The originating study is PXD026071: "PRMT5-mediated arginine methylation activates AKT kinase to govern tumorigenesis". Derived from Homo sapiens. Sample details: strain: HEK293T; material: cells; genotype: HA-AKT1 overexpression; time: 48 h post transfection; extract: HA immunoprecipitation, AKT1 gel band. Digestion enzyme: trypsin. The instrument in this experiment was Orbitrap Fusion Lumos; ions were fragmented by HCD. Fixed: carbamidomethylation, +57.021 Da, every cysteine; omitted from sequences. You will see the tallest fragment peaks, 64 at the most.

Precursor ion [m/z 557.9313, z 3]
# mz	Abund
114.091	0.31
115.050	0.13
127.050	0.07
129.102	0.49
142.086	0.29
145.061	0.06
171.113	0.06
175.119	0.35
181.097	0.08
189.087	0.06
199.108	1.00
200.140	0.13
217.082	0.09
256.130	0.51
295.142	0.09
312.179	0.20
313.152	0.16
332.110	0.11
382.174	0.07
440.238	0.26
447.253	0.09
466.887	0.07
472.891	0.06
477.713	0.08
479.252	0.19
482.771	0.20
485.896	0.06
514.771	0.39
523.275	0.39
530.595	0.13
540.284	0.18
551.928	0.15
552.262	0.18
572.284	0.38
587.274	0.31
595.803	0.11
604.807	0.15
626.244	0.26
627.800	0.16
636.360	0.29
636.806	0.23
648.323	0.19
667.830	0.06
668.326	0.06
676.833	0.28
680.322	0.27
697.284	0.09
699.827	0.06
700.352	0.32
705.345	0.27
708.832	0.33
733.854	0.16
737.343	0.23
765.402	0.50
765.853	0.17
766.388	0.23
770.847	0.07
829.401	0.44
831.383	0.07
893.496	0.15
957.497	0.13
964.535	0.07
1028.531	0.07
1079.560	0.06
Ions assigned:
m/z 175.119: y1
m/z 312.179: y2
m/z 440.238: y3
m/z 587.274: y4
m/z 700.352: y5
m/z 829.401: y6
m/z 957.497: y7
m/z 479.252: y7²⁺
m/z 1028.531: y8
m/z 514.771: y8²⁺
m/z 572.284: y9²⁺
m/z 636.806: y10²⁺
m/z 680.322: y11²⁺
m/z 708.832: y12²⁺
m/z 472.891: y12³⁺
m/z 737.343: y13²⁺
m/z 765.853: y14²⁺
m/z 142.086: b1
m/z 199.108: b2
m/z 256.130: b3
m/z 313.152: b4
m/z 523.275: y4-CH4SO
m/z 636.360: y5-CH4SO
m/z 765.402: y6-CH4SO
m/z 893.496: y7-CH4SO
m/z 447.253: y7-CH4SO²⁺
m/z 964.535: y8-CH4SO
m/z 482.771: y8-CH4SO²⁺
m/z 1079.560: y9-CH4SO
m/z 540.284: y9-CH4SO²⁺
m/z 604.807: y10-CH4SO²⁺
m/z 627.800: y10-H2O²⁺
m/z 648.323: y11-CH4SO²⁺
m/z 676.833: y12-CH4SO²⁺
m/z 699.827: y12-H2O²⁺
m/z 705.345: y13-CH4SO²⁺
m/z 733.854: y14-CH4SO²⁺
m/z 181.097: b2-H2O
m/z 295.142: b4-H2O
m/z 382.174: b5-H2O
m/z 626.244: b7-H2O
m/z 697.284: b8-H2O
m/z 477.713: b10-H2O²⁺
m/z 114.091: a1
m/z 171.113: a2
m/z 551.928: precursor-H2O³⁺
m/z 115.050: internal-GG
m/z 127.050: internal-GS-H2O
m/z 145.061: internal-GS
m/z 189.087: internal-SE-CO
m/z 200.140: internal-AK
m/z 217.082: internal-SE
m/z 332.110: internal-SED
m/z 552.262: precursor-H2O³⁺ iso1
First choice: (fo)-LGGGSEDAKEIM(ox)QHR 0.90
Modified residues: formylation on the N-terminus and oxidation on M12 | Formula: C67H110N22O26S | Error: +2.3 ppm | Explained intensity: 90% | Cleavages seen: 14 of 14 | Taxon: Homo sapiens | Observed mass: 1670.772 Da | Order not fixed by the main ion series: none